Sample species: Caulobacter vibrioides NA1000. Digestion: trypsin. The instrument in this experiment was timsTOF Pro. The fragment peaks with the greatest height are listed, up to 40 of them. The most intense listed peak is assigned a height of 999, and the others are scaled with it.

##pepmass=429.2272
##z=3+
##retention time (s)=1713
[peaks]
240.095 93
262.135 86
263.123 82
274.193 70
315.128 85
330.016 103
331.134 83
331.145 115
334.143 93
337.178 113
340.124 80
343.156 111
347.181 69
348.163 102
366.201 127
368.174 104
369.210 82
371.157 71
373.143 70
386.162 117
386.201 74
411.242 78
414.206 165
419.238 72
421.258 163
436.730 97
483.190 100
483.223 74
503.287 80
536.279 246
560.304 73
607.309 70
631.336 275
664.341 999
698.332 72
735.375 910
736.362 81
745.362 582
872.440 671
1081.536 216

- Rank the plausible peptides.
  SVNLHAGADFVR
Estimated confidence: 99%

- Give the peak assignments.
  315.128 -> int(AGAD); 421.258 -> y3; 436.730 -> y8²⁺; 536.279 -> y4; 607.309 -> y5; 664.341 -> y6; 735.375 -> y7; 872.440 -> y8; 1081.536 -> y10-H2O

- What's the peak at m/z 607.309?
  m/z 607.309 is assigned as y5, that is, the last 5 residues (ADFVR), charge 1+.

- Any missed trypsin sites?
  Count: 0.